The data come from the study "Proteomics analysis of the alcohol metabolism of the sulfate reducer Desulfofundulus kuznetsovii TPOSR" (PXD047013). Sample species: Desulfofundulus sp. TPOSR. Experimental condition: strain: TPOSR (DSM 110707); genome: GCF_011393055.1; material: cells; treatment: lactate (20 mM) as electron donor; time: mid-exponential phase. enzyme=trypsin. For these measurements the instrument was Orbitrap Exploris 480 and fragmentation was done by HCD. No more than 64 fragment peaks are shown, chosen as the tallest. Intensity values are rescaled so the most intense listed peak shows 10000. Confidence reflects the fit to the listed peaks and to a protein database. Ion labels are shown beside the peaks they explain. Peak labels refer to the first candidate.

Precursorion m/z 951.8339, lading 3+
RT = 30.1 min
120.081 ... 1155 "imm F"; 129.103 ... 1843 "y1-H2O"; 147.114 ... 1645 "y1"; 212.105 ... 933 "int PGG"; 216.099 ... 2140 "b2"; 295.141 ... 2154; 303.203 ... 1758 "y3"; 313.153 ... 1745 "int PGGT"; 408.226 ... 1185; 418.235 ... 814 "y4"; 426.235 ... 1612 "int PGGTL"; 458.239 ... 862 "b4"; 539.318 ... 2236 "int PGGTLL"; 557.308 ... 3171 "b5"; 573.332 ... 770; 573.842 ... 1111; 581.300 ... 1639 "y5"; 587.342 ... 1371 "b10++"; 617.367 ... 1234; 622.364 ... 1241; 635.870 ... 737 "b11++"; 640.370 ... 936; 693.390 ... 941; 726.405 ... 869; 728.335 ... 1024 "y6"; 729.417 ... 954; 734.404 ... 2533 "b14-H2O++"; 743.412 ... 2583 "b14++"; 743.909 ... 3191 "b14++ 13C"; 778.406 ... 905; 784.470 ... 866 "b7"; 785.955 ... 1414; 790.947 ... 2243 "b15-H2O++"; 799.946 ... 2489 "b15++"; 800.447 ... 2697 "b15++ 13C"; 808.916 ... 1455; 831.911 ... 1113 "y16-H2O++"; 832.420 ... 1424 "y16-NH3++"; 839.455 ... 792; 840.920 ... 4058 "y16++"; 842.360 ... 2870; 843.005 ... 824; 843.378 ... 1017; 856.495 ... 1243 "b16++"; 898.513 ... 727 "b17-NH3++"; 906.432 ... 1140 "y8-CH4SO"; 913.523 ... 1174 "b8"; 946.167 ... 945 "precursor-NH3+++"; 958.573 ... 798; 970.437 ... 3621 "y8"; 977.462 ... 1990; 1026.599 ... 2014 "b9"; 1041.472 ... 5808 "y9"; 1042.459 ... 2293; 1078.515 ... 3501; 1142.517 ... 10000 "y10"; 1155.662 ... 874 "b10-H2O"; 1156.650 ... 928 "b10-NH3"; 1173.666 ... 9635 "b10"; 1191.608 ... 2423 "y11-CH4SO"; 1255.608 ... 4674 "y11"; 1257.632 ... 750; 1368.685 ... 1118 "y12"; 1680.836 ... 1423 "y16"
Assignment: TNNKVKVELFPGGTLLTAQNM(ox)YDGVK - 99%
Chemical formula: C126H205N33O40S
Share of listed intensity explained: 76%
Cleavages seen: 18 of 25
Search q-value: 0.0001
Source protein: TRAP-type C4-dicarboxylate transport system, substrate-binding protein (SAMN02745219_00230, A0A1M6APT6)
Location: 72-97
Neutral mass: 2852.480 Da
Stretches of unproven order: T1-N2, N3-K4, K6-V7, G12-T14, Q19-N20, G24-V25